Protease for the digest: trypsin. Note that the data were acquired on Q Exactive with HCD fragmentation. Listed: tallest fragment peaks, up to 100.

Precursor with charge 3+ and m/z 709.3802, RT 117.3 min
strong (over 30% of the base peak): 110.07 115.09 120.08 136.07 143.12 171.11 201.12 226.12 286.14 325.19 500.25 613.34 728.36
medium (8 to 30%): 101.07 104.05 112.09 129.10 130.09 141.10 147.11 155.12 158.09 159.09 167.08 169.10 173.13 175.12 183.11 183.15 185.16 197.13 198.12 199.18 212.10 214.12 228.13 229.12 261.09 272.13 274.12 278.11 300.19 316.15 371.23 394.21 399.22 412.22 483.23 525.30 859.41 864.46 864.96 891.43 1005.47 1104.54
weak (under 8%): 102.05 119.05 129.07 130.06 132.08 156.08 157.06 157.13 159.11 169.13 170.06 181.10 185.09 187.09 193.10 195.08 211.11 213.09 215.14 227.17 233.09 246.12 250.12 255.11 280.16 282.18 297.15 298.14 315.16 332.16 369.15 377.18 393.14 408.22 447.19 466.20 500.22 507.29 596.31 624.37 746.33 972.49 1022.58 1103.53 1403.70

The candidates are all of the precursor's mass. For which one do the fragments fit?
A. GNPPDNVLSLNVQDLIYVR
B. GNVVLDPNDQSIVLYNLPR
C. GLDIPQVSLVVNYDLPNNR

GLDIPQVSLVVNYDLPNNR, option C.

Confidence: 99%
Fragment annotation: {"a(2)": 143.12, "internal PQ": 226.12, "y(4)": 500.25, "b(3)": 286.14, "y(5)": 613.34, "imm. Y": 136.07, "b(2)": 171.11, "internal PQV": 325.19, "internal SL": 201.12, "y(6)": 728.36, "y(1)": 175.12, "y(8)": 1005.47, "internal PN": 212.10, "y(4)-NH3": 483.23, "y(15)++ 13C": 864.96, "y(7)": 891.43, "a(4)": 371.23, "y(9)": 1104.54, "internal LD": 229.12, "b(4)": 399.22, "imm. Q": 101.07, "internal VN": 214.12, "y(1)-NH3": 158.09, "y(15)++": 864.46, "internal VSL": 300.19, "internal PQ-CO": 198.12, "internal SL-H2O": 183.11, "internal SL-CO": 173.13, "y(2)-NH3": 272.13, "imm. R-NH3": 112.09, "internal NY": 278.11, "internal PQVSL": 525.30, "internal QV": 228.13, "internal PQVS": 412.22, "y(5)-NH3": 596.31, "internal VSL-H2O": 282.18, "internal QVS-H2O": 297.15, "internal NY-CO": 250.12, "internal QVS": 315.16, "internal NYD": 393.14, "internal PQVSLV": 624.37, "internal VNY": 377.18, "b(10)": 1022.58}